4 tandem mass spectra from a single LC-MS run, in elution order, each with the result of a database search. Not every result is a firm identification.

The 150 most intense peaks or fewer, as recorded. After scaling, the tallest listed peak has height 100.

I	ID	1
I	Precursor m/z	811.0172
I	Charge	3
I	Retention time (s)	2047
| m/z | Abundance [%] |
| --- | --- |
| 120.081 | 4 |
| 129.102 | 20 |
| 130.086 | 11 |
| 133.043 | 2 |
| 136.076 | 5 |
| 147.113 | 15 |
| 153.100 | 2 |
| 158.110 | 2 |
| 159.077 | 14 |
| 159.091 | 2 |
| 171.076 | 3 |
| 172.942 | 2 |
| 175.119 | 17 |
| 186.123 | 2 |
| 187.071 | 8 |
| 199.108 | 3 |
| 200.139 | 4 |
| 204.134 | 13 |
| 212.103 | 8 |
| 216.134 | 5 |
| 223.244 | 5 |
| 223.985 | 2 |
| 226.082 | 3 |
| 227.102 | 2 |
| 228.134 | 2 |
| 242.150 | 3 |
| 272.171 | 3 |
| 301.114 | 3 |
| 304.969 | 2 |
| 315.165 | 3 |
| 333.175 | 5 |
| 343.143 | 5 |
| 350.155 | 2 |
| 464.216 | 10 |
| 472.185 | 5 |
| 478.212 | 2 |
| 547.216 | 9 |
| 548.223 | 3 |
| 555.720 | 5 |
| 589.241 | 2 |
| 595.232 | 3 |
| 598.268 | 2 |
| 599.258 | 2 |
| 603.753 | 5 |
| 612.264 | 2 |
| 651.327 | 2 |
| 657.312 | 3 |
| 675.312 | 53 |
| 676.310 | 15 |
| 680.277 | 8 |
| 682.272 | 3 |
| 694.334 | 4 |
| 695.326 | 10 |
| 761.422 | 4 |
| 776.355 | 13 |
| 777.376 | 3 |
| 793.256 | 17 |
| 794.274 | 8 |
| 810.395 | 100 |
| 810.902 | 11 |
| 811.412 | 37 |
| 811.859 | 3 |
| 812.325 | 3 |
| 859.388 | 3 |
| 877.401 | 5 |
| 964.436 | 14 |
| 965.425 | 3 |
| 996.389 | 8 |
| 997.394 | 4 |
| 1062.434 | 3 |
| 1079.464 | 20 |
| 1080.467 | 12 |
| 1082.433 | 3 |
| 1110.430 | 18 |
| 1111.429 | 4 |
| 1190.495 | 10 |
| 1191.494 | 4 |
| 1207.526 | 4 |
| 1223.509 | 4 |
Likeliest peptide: DANQNHMGQNLQDSTTPNMEGK as its M+1 isotope
Confidence: 0.99
Modifications: none; Bonds covered: 15 of 21; Residues the ladder does not order: D1-A2, Q4-H6, M7-Q9, P17-N18
What each peak is: 147.113 y1; 204.134 y2; 333.175 y3; 464.216 y4; 675.312 y6; 776.355 y7; 877.401 y8; 964.436 y9; 1079.464 y10; 1207.526 y11; 187.071 b2; 301.114 b3; 680.277 b6; 996.389 b9; 1110.430 b10; 555.720 b10²⁺; 1223.509 b11; 612.264 b11²⁺; 129.102 y1-H2O; 130.086 y1-NH3; 186.123 y2-H2O; 315.165 y3-H2O; 657.312 y6-H2O; 859.388 y8-H2O; 1062.434 y10-NH3; 1190.495 y11-NH3; 794.274 b7-NH3; 547.216 b10-NH3²⁺; 603.753 b11-NH3²⁺; 159.077 a2; 1082.433 a10; 199.108 TP internal; 200.139 NL-CO internal; 212.103 PN internal; 228.134 NL internal; 242.150 LQ internal; 343.143 PNM internal; 472.185 PNME internal; 676.310 y6 iso1; 997.394 b9 iso1; 1080.467 y10 iso1; 1111.429 b10 iso1; 1191.494 y11-NH3 iso1

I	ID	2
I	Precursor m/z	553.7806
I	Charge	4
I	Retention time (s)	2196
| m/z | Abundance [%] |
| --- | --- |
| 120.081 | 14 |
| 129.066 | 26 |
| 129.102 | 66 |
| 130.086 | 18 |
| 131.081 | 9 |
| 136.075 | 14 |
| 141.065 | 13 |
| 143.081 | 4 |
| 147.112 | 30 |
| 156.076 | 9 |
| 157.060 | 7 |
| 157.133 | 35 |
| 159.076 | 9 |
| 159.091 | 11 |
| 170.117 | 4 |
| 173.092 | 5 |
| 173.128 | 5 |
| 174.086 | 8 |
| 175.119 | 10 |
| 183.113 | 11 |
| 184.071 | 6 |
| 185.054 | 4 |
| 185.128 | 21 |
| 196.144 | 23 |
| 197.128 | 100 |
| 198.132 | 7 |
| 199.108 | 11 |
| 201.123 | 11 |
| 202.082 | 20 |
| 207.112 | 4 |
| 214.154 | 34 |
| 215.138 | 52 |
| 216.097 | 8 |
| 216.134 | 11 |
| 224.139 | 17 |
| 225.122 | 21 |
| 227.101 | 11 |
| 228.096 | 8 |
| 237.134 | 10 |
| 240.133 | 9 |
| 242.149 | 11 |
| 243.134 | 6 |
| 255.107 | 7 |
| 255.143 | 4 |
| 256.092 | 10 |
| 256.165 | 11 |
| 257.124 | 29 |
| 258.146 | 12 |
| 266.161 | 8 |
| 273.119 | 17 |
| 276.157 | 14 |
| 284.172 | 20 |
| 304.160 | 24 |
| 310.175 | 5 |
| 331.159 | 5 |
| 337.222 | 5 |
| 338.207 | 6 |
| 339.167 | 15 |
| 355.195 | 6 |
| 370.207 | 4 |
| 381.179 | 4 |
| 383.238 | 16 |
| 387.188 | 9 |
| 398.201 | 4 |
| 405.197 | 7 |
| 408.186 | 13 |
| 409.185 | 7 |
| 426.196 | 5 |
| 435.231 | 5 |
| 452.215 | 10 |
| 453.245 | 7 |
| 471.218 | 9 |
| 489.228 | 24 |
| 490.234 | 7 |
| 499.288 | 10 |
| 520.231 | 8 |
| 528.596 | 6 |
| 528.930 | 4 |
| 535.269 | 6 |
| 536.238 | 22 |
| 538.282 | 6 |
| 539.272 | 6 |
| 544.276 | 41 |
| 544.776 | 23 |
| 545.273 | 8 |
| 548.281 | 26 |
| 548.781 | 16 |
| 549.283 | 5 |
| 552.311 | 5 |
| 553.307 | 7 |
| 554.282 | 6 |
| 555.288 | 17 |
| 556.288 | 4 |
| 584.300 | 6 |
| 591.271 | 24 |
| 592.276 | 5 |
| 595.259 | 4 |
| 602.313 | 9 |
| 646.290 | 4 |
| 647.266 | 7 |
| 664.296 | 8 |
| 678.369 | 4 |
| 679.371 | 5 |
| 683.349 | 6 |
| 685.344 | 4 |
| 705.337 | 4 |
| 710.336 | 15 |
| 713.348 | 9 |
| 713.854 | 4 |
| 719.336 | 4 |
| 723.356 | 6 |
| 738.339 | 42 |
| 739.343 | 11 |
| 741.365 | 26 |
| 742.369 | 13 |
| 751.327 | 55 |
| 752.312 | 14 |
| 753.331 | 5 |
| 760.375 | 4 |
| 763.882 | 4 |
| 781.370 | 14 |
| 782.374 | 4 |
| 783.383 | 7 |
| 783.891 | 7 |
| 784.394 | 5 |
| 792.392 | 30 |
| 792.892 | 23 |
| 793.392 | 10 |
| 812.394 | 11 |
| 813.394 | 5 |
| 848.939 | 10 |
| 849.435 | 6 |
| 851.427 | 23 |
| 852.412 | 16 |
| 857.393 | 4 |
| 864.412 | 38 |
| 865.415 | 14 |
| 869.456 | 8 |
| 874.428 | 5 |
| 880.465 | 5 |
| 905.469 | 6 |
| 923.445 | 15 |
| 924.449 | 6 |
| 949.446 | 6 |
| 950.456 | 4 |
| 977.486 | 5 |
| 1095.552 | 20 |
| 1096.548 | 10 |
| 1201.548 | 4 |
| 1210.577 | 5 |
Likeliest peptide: ELNSAIGTSKDPEKWGDVHK as its M+1 isotope
Confidence: 0.99
Modifications: none; Bonds covered: 12 of 19; Residues the ladder does not order: E1-L2, N3-A5, S9-K10, P12-E13, W15-D17
What each peak is: 147.112 y1; 284.172 y2; 383.238 y3; 741.365 y6; 869.456 y7; 435.231 y7²⁺; 1095.552 y9; 548.281 y9²⁺; 1210.577 y10; 713.348 y12²⁺; 763.882 y13²⁺; 792.392 y14²⁺; 528.596 y14³⁺; 848.939 y15²⁺; 243.134 b2; 685.344 b7; 129.102 y1-H2O; 130.086 y1-NH3; 266.161 y2-H2O; 723.356 y6-H2O; 539.272 y9-H2O²⁺; 783.383 y14-H2O²⁺; 225.122 b2-H2O; 339.167 b3-H2O; 426.196 b4-H2O; 215.138 a2; 242.149 AIG internal; 255.107 NSA-H2O internal; 273.119 NSA internal; 331.159 SKD internal; 355.195 PEK internal; 159.091 imm W; 528.930 y14³⁺ iso1; 548.781 y9²⁺ iso1; 549.283 y9²⁺ iso2; 713.854 y12²⁺ iso1; 742.369 y6 iso1; 783.891 y14-H2O²⁺ iso1; 784.394 y14-H2O²⁺ iso2; 792.892 y14²⁺ iso1; 793.392 y14²⁺ iso2; 849.435 y15²⁺ iso1; 1096.548 y9 iso1

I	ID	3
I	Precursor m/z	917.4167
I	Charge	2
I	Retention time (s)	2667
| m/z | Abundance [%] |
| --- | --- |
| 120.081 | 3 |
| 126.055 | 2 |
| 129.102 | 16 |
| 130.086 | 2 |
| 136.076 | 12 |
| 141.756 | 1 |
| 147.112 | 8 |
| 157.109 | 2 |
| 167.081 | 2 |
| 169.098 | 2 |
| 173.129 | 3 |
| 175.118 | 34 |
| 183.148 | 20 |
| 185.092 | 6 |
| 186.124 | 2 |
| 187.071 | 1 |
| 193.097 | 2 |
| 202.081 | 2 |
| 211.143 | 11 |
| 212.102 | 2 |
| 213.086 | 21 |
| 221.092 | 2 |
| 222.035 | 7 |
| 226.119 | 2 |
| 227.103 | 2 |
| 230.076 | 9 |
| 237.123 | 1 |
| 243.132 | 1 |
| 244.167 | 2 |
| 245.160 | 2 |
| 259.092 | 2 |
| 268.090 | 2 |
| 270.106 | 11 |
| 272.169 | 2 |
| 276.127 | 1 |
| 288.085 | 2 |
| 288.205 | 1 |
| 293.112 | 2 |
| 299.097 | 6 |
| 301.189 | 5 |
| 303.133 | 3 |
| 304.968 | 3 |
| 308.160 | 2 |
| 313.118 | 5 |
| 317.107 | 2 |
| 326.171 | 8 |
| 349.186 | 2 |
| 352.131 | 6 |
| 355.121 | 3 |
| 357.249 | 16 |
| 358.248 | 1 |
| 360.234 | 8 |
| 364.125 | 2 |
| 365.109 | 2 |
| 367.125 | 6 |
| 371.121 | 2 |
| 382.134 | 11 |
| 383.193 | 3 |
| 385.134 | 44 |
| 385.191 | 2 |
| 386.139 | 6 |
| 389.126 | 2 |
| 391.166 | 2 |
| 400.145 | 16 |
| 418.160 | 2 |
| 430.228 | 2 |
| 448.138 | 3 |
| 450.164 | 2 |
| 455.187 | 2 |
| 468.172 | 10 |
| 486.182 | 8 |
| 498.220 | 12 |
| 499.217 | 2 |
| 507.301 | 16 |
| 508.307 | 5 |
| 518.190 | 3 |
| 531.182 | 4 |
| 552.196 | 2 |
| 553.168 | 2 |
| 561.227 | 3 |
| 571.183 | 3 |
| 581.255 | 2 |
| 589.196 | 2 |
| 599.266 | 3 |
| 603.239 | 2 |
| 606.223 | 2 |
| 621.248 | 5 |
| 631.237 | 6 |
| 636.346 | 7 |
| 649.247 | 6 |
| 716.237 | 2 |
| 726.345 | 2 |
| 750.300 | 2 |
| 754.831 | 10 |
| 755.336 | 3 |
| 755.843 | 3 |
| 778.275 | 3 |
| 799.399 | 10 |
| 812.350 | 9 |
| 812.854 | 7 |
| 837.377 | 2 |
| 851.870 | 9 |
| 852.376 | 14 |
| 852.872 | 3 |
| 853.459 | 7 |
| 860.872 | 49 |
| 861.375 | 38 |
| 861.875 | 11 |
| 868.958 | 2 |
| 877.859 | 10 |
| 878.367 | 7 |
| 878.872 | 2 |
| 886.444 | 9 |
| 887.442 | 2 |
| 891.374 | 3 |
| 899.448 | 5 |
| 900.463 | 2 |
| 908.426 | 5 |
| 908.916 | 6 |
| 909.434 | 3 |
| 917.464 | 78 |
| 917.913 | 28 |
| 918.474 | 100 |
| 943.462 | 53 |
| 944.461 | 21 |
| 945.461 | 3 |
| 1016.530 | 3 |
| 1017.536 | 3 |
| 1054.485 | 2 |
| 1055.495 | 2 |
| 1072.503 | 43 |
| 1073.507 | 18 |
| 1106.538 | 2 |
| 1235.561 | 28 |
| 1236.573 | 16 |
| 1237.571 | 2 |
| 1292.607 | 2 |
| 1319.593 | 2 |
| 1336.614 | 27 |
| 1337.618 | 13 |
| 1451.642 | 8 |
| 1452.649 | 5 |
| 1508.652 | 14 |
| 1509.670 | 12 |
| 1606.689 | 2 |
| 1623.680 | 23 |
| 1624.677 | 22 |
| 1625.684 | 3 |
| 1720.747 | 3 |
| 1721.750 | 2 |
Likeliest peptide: LPN[Deamidated]GDTYEGSYEFGKR
Confidence: 0.99
Modifications: deamidation on N3; Bonds covered: 14 of 15; Residues the ladder does not order: G14-K15
What each peak is: 175.118 y1; 360.234 y3; 507.301 y4; 636.346 y5; 799.399 y6; 886.444 y7; 943.462 y8; 1072.503 y9; 1235.561 y10; 1336.614 y11; 1451.642 y12; 1508.652 y13; 754.831 y13²⁺; 1623.680 y14; 812.350 y14²⁺; 1720.747 y15; 860.872 y15²⁺; 211.143 b2; 326.171 b3; 383.193 b4; 498.220 b5; 599.266 b6; 891.374 b8; 157.109 y1-H2O; 1054.485 y9-H2O; 1319.593 y11-NH3; 851.870 y15-H2O²⁺; 308.160 b3-H2O; 581.255 b6-H2O; 183.148 a2; 908.916 p-NH3²⁺; 185.092 PN[Deamidated]-CO internal; 186.124 GK internal; 187.071 EG internal; 213.086 PN[Deamidated] internal; 270.106 PN[Deamidated]G internal; 293.112 YE internal; 385.134 PN[Deamidated]GD internal; 389.126 N[Deamidated]GDT internal; 486.182 PN[Deamidated]GDT internal; 649.247 PN[Deamidated]GDTY internal; 120.081 imm F; 136.076 imm Y; 386.139 PN[Deamidated]GD internal iso1; 508.307 y4 iso1; 755.336 y13²⁺ iso1; 755.843 y13²⁺ iso2; 812.854 y14²⁺ iso1; 852.376 y15-H2O²⁺ iso1; 852.872 y15-H2O²⁺ iso2; 861.375 y15²⁺ iso1; 861.875 y15²⁺ iso2; 887.442 y7 iso1; 944.461 y8 iso1; 945.461 y8 iso2; 1055.495 y9-H2O iso1; 1073.507 y9 iso1; 1236.573 y10 iso1; 1237.571 y10 iso2; 1337.618 y11 iso1; 1452.649 y12 iso1; 1624.677 y14 iso1; 1625.684 y14 iso2; 1721.750 y15 iso1

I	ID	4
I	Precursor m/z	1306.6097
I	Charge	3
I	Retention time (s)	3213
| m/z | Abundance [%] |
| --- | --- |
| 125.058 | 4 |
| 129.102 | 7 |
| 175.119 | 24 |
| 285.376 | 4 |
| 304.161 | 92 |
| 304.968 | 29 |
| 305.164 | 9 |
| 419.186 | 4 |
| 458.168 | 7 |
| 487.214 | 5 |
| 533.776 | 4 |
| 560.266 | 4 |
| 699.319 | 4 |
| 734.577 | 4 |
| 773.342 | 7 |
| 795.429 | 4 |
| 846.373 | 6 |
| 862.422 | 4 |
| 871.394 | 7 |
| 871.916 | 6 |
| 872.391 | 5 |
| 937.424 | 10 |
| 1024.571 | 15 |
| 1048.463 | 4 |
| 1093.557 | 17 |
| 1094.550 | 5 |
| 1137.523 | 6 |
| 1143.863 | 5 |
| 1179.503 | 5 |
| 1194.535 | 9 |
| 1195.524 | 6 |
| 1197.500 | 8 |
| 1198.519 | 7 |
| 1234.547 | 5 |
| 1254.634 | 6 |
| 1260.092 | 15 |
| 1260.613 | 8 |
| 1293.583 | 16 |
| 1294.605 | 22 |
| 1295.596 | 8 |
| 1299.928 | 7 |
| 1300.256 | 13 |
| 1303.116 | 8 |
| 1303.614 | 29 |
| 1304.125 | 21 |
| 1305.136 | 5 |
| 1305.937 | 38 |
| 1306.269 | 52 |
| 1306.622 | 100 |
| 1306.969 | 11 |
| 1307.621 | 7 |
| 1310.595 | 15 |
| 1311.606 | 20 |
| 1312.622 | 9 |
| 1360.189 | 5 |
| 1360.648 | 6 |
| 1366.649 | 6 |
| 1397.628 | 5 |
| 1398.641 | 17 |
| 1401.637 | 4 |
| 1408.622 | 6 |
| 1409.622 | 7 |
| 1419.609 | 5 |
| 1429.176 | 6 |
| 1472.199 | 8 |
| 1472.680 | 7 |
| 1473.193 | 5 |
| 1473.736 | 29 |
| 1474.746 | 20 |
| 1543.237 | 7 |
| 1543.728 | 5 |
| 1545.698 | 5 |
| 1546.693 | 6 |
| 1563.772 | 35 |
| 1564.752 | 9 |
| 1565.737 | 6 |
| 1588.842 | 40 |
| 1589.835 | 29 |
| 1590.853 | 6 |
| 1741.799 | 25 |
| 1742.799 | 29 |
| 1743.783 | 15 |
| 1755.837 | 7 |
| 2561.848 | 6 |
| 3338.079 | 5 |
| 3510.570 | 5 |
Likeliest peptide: GTAQESQEAASHISPELN[Deamidated]VSHPVHDVGAEGSFAGVDER as its M+2 isotope
Confidence: 0.75
Not ruled out: GTAQESQEAASHISPELNVSHPVHDVGAEGSFAGVDER as its M+3 isotope, probability 0.10
A deamidated peptide is hard to tell from a heavier isotope of the unmodified one.
What each peak is (first sequence): 175.119 y1; 304.161 y2; 419.186 y3; 937.424 y9; 1137.523 y11; 1194.535 y12; 1293.583 y13; 1408.622 y14; 1545.698 y15; 773.342 y15²⁺; 1741.799 y17; 871.394 y17²⁺; 1260.092 y24²⁺; 1303.614 y25²⁺; 1472.199 y28²⁺; 1543.237 y30²⁺; 487.214 b5; 1197.500 b12; 1310.595 b13; 1397.628 b14; 699.319 b14²⁺; 862.422 y8-H2O; 1048.463 y10-H2O; 560.266 y11-H2O²⁺; 1294.605 y25-H2O²⁺; 1179.503 b12-H2O; 1303.116 b25-H2O²⁺; 1299.928 p-H2O³⁺; 1305.937 p³⁺; 305.164 y2 iso1; 1300.256 p-H2O³⁺ iso1; 1304.125 y25²⁺ iso1; 1306.269 p³⁺ iso1; 1311.606 b13 iso1; 1398.641 b14 iso1; 1409.622 y14 iso1; 1543.728 y30²⁺ iso1; 1546.693 y15 iso1; 1742.799 y17 iso1

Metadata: Sampled organism(s): Mus musculus. Proteins were cut into peptides with trypsin. The fragmentation method was HCD, and the measurements were made on Q Exactive HF.